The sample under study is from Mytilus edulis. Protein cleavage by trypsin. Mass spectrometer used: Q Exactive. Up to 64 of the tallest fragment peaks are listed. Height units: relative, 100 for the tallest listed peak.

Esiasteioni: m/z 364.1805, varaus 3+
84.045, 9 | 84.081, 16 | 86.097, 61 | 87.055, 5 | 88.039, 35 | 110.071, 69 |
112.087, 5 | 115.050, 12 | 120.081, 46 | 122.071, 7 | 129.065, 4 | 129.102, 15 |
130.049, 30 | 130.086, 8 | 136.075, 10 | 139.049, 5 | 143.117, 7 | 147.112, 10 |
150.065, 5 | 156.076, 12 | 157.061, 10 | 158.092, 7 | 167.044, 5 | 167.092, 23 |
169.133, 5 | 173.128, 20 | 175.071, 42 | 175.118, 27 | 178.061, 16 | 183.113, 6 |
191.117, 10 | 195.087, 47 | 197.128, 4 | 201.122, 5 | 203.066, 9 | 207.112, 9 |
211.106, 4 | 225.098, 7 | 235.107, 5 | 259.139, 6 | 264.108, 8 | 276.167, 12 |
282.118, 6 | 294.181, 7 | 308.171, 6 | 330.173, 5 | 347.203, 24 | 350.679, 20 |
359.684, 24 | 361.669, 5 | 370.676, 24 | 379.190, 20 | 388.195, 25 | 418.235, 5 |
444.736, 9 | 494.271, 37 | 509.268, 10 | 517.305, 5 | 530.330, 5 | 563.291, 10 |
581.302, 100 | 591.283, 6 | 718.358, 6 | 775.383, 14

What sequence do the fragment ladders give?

The precursor appears at m/z 364.1805 with charge 3+; its neutral mass is 1089.520 Da.

y ladder as read from the C-terminus, with water plus a proton (19.018) as the base:
y1 175.118: +156.100 = R
y2 276.167: +101.049 = T
y3 347.203: +71.036 = A
y4 494.271: +147.068 = F
y5 581.302: +87.031 = S
y6 718.358: +137.056 = H
y7 775.383: +57.025 = G
The whole peptide (MH+) lies 315.14 above the last y ion, matching a gap of unknown composition

From these steps alone: [315.14]GHSFATR.

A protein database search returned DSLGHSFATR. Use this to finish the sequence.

DSL weighs 315.143, for the gap of 315.14.
Calculated mass 1089.520 Da; observed 1089.520 Da.

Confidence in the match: 99%
Ion assignments: 86.097 Imm-L/I | 88.039 a1 | 110.071 Imm-H | 112.087 Imm-R-NH3 | 120.081 Imm-F | 158.092 y1-NH3 | 167.092 internal GH-CO | 173.128 internal SL-CO | 175.071 a2 | 175.118 y1 | 183.113 internal SL-H2O | 195.087 internal GH | 201.122 internal SL | 203.066 b2 | 207.112 internal SF-CO | 225.098 internal HS | 235.107 internal SF | 259.139 y2-NH3 | 264.108 internal GHS-H2O | 276.167 y2 | 282.118 internal GHS | 308.171 internal LGH | 330.173 y3-NH3 | 347.203 y3 | 350.679 y6-H2O^2 | 359.684 y6^2 | 379.190 y7-H2O^2 | 388.195 y7^2 | 444.736 y8^2 | 494.271 y4 | 563.291 y5-H2O | 581.302 y5 | 718.358 y6 | 775.383 y7